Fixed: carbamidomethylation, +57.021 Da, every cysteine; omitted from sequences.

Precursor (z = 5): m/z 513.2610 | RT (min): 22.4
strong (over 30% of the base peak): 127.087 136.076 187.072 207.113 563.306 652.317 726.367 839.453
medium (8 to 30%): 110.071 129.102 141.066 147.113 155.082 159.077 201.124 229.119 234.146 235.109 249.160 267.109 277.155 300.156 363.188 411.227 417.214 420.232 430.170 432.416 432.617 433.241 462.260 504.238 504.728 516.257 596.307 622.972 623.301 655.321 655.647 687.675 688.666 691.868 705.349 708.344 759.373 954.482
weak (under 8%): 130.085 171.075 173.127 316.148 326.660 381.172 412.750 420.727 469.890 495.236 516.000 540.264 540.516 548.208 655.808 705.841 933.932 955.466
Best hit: AYLGPPPPPHQGPPMHHVPGHEGR
Chance of being right: 90%
Chemical formula: C116H168N36O29S
Calculated mass: 2561.2499 Da
Error: +7.3 ppm
Bond coverage: 6 of 23
Protein match: Cleavage stimulation factor subunit 2 (Cstf2, Q8BIQ5)
Precursor neutral mass: 2561.269 Da
Residues the ladder does not order: A1-Y2, L3-P5, P8-Q11, G12-V18, P19-R24
Matched peaks: [(110.071, "H immonium"), (136.076, "Y immonium"), (207.113, "a2"), (235.109, "b2"), (326.660, "y6^2"), (469.890, "y13^3"), (622.972, "y17^3"), (623.301, "y17^3 isotope"), (652.317, "y6"), (655.321, "y18^3"), (687.675, "y19^3"), (759.373, "y14-H2O^2"), (933.932, "y17^2")]
Likely co-fragmented peptide: ADLYTVESK, charge 2, m/z 513.26; its peaks: y1 147.113, b2 187.072, y2 234.146, b3 300.156, y3 363.188, y5 563.306, y6 726.367, y7 839.453, y8 954.482

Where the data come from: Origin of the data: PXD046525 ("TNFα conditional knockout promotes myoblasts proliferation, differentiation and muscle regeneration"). The sample derives from Mus musculus. Nuclear/cytoplasmic protein kit extraction, sonication, acetone precipitation, trypsin digestion, DTT/IAA; nanoLC (EASY-nLC 1200, 25 cm C18, 90 min gradient) on Orbitrap Exploris 480 with FAIMS (-45/-65 V), DDA top-25 HCD. Recorded for this sample: material: primary myoblasts; genotype: floxed control (Tnf flox); time: 2 days differentiation; extract: cytoplasmic protein fraction. Peptides were generated by digestion with trypsin. Fragmentation: HCD; instrument: Orbitrap Exploris 480.